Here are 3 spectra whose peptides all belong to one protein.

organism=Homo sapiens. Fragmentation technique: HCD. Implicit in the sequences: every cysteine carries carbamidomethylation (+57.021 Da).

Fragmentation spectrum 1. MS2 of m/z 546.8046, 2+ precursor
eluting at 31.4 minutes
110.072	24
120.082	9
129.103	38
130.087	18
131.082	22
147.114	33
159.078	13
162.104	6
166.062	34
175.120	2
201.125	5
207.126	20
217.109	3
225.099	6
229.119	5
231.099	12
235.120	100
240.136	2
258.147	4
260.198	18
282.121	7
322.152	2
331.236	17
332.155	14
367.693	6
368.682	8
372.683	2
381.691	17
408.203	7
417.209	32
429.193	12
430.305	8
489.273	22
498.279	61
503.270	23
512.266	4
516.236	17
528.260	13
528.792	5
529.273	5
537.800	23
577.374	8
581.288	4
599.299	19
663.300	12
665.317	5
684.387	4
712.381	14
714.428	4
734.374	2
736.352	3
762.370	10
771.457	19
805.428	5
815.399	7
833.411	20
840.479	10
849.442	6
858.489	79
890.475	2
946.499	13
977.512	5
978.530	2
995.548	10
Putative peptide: PHSGHFVALK
Assignment confidence: very strong
Next best: none
Explained peaks: {"110.07": "imm. H", "120.08": "imm. F", "129.10": "y1-H2O", "130.09": "y1-NH3", "147.11": "y1", "207.13": "a2", "217.11": "b2-H2O", "225.10": "internal HS", "235.12": "b2", "260.20": "y2", "282.12": "internal HSG", "322.15": "b3", "331.24": "y3", "332.16": "b6^2+", "372.68": "b7-H2O^2+", "381.69": "b7^2+", "408.20": "b8-H2O^2+", "417.21": "b8^2+", "429.19": "internal SGHF", "430.31": "y4", "489.27": "y9-H2O^2+", "498.28": "y9^2+", "516.24": "b5", "537.80": "precursor-H2O^2+", "577.37": "y5", "663.30": "b6", "714.43": "y6", "734.37": "a7", "762.37": "b7", "771.46": "y7", "815.40": "b8-H2O", "833.41": "b8", "840.48": "y8-H2O", "858.49": "y8", "946.50": "b9", "978.53": "y9-NH3", "995.55": "y9"}

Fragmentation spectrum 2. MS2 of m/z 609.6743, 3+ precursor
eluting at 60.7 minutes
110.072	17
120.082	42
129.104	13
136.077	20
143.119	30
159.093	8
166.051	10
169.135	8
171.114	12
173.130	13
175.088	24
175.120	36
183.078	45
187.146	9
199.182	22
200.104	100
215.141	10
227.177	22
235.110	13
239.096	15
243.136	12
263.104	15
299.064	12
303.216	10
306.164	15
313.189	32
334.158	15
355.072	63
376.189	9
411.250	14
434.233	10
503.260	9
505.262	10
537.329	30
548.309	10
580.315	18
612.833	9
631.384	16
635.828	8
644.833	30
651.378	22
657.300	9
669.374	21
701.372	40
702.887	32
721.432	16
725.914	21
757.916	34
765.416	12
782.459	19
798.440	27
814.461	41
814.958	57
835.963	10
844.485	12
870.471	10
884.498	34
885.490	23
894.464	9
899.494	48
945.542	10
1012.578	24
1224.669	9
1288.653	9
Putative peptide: AQLLLEM[Oxidation]LTFNPHKR
Assignment confidence: very strong
Next best: none
Explained peaks: {"110.07": "imm. H", "120.08": "imm. F", "175.12": "y1", "183.08": "b2-NH3", "187.15": "internal LT-CO", "199.18": "internal LL-CO", "200.10": "b2", "215.14": "internal LT", "227.18": "internal LL", "243.14": "internal LE", "303.22": "y2", "313.19": "b3", "503.26": "internal LLEM[Oxidation]", "537.33": "y4", "548.31": "y9-CH4SO^2+", "580.32": "y9^2+", "612.83": "y10-CH4SO^2+", "635.83": "y10-H2O^2+", "644.83": "y10^2+", "651.38": "y5", "669.37": "y11-CH4SO^2+", "701.37": "y11^2+", "725.91": "y12-CH4SO^2+", "757.92": "y12^2+", "782.46": "y13-CH4SO^2+", "798.44": "y6", "814.46": "y13^2+", "814.96": "y13^2+ M+1", "899.49": "y7", "1012.58": "y8", "1288.65": "y10"}

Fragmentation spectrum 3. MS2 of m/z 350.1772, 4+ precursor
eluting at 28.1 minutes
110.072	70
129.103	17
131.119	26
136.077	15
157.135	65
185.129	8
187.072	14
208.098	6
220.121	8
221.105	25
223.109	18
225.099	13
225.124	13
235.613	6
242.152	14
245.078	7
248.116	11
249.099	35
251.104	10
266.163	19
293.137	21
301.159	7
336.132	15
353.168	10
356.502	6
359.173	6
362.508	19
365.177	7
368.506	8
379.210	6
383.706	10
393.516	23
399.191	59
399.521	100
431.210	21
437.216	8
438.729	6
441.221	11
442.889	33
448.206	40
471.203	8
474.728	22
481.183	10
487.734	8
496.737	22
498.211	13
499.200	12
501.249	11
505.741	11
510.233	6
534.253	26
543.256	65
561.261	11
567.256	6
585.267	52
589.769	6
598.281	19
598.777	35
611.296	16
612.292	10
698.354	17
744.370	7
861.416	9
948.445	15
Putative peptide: ALQHSYLHKDEG
Assignment confidence: very strong
Next best: none
Explained peaks: {"110.07": "imm. H", "136.08": "imm. Y", "157.14": "a2", "185.13": "b2", "187.07": "y2-H2O", "223.11": "internal SY-CO", "225.10": "internal HS", "242.15": "internal LQ", "245.08": "internal DE", "251.10": "internal SY", "266.16": "internal HK", "293.14": "y5^2+", "362.51": "y9^3+", "379.21": "internal LQH", "431.21": "y7^2+", "442.89": "y11^3+", "448.21": "y4", "474.73": "y8^2+", "501.25": "internal HSYL", "510.23": "internal HKDE", "534.25": "y9-H2O^2+", "543.26": "y9^2+", "567.26": "y5-H2O", "585.27": "y5", "598.28": "y10-H2O^2+", "598.78": "y10-NH3^2+", "698.35": "y6", "861.42": "y7", "948.45": "y8"}

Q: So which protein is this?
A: Cyclin-dependent kinase 4 (CDK4, P11802).

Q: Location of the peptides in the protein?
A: PHSGHFVALK (26-35), AQLLLEMLTFNPHKR (269-283), ALQHSYLHKDEG (289-300).

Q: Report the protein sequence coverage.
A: Coverage = 37/303 residues = 12%.